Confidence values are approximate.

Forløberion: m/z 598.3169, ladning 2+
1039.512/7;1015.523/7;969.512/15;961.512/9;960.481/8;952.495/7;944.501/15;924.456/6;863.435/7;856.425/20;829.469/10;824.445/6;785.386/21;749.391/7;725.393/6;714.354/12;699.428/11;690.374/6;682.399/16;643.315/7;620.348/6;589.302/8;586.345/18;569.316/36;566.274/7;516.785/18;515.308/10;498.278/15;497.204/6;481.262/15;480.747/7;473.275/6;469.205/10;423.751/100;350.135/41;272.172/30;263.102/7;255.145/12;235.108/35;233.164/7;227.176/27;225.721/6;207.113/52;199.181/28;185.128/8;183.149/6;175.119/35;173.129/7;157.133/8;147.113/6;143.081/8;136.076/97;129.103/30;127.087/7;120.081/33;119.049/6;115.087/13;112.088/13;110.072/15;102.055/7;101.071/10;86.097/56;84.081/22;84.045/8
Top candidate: YADFLASRPR
Chance of being right: 0.99
Runners-up: none
Formula: C54H82N16O15 | Precursor mass error: +3.9 ppm
Assignments: {"175.119": "y1", "272.172": "y2", "515.308": "y4", "586.345": "y5", "699.428": "y6", "423.751": "y7(2+)", "961.512": "y8", "481.262": "y8(2+)", "516.785": "y9(2+)", "235.108": "b2", "350.135": "b3", "497.204": "b4", "924.456": "b8", "255.145": "y2-17", "498.278": "y4-17", "569.316": "y5-17", "682.399": "y6-17", "829.469": "y7-17", "944.501": "y8-17", "1015.523": "y9-17", "207.113": "a2", "589.302": "precursor-18(2+)", "157.133": "internal LA-28", "185.128": "internal LA", "263.102": "internal DF", "86.097": "imm(L/I)", "112.088": "imm(R-17)", "120.081": "imm(F)", "136.076": "imm(Y)"}

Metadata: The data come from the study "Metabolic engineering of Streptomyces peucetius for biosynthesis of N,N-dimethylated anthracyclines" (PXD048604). The sample under study is from Streptomyces peucetius subsp. caesius. Digested with trypsin. The spectra come from Q Exactive HF, and fragmentation was by HCD.